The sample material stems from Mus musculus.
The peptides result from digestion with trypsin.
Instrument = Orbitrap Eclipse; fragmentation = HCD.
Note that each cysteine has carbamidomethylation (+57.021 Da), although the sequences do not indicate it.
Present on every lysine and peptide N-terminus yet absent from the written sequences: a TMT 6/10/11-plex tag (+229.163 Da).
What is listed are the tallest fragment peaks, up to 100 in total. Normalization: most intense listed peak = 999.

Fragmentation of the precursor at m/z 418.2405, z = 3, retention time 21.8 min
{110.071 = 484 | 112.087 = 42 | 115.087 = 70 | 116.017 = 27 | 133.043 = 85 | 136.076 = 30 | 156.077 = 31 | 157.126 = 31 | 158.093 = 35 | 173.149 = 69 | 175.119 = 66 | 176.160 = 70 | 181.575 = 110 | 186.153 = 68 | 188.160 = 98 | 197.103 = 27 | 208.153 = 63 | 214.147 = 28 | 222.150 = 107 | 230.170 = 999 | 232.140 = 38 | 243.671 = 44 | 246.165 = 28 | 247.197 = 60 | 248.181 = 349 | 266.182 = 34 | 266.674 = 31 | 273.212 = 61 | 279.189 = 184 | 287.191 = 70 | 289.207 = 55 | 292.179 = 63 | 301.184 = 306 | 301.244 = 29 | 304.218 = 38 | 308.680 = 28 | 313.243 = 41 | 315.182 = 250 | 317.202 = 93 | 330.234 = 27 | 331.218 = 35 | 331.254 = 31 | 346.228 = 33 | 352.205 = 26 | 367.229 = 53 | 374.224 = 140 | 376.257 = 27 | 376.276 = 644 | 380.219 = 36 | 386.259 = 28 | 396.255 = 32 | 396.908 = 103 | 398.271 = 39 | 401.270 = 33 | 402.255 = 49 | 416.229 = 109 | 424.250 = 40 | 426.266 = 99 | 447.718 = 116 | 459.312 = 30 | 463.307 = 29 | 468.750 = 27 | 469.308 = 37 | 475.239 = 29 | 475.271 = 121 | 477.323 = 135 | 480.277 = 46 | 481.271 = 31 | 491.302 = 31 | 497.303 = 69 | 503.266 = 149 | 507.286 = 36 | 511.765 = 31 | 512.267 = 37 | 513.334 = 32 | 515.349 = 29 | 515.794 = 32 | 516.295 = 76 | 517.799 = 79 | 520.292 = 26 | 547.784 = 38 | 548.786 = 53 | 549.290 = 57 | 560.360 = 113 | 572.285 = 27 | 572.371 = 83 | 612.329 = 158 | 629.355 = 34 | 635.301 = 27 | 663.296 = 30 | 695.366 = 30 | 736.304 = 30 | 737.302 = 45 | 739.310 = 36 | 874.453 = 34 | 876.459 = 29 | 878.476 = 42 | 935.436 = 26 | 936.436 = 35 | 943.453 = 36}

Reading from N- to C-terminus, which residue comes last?
Lysine, K.

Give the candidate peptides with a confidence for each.
GRADM(ox)TK, probability 98%

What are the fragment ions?
112.087 (imm. R-NH3), 222.150 (b2++), 230.170 (cleaved tag), 287.191 (b1), 315.182 (b4++), 376.276 (y1), 396.908 (parent-CH4SO+++), 426.266 (b2-NH3), 459.312 (y2-H2O), 477.323 (y2), 497.303 (b3-NH3), 560.360 (y3-CH4SO), 612.329 (b4-NH3), 629.355 (b4)

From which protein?
2-oxoglutarate dehydrogenase-like, mitochondrial (Ogdhl, E9Q7L0), residues 647 to 653.

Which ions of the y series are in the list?
y1 and y2.

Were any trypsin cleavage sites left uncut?
1, after R2.

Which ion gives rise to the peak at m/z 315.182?
m/z 315.182 represents b4++, namely the first 4 residues (GRAD), charge 2+.